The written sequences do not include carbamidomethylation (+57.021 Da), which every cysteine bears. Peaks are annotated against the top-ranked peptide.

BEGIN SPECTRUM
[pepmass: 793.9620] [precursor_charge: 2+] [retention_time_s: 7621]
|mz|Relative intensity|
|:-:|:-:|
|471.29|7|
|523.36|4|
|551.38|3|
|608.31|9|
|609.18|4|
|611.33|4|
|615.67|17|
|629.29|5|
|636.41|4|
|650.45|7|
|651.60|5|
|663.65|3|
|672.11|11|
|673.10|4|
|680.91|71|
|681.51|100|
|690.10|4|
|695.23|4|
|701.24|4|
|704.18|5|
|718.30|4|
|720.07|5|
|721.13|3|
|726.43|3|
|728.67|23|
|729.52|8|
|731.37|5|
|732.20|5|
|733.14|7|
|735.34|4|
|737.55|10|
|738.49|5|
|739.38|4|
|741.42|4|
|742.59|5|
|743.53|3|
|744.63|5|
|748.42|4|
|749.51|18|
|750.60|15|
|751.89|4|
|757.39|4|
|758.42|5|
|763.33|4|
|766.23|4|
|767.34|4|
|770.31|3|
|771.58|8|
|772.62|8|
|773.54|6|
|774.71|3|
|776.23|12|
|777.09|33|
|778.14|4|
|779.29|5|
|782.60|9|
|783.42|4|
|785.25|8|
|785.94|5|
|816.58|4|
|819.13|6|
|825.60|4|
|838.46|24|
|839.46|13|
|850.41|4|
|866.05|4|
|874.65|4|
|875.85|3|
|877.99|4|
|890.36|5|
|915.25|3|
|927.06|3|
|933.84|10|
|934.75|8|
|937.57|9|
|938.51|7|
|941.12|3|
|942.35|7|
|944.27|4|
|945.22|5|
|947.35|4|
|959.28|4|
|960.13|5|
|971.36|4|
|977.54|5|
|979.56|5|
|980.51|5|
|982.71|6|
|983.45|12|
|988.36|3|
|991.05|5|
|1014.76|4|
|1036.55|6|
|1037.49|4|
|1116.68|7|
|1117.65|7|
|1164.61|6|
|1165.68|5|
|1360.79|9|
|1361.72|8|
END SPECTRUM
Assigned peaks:
| m/z | ion |
|---|---|
| 680.91 | y12^2 |
| 838.46 | y7 |
| 728.67 | b13^2 or y13-H2O^2 |
| 749.51 | b7 |
| 839.46 | y7 isotope |
| 672.11 | y12-H2O^2 |
| 737.55 | y6 or y13^2 |
| 937.57 | y8 |
| 608.31 | y5 |
| 1360.79 | y12 |
| 785.25 | prec-H2O^2 |
| 1361.72 | y12 isotope |
| 650.45 | b6 |
| 471.29 | y4 |
| 1116.68 | b10 |
| 1164.61 | y10 |
| 1036.55 | y9 |
| 1165.68 | y10 isotope |
| 979.56 | b9 |
| 609.18 | y5 isotope |
| 1037.49 | y9 isotope |
| 523.36 | a5 |
| 551.38 | b5 |
Call: LLPVQVVTEHPLEL, confident
Mods: none | Chemical formula: C74H123N17O21 | Calculated monoisotopic mass: 1585.9079 Da | Precursor error: +0.9 ppm | Share of listed intensity explained: 34% | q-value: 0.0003 | Protein: Protocadherin gamma-C5 (PCDHGC5, Q9Y5F6) | Protein positions: 103-116 | Protein's organism: Homo sapiens | Neutral mass: 1585.909 Da | Stretches of unproven order: P3-V4, T8-E9, P11-L14

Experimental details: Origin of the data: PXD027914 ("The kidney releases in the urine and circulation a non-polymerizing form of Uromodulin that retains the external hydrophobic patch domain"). The biological source of the sample is Homo sapiens. Immunoprecipitation with anti-THP+EHP antibody; urea denaturation, TCEP reduction, chloroacetamide alkylation, PNGase F deglycosylation, trypsin/LysC or chymotrypsin digestion, C18 cleanup; Orbitrap Fusion Lumos (CID or EThcD) or Exploris 480 with FAIMS. Sample details: method: Orbitrap Fusion Lumos, chymotrypsin digest, CID. Enzyme: chymotrypsin. Fragmentation | CID. Fragment m/z values are accurate only to about 0.5.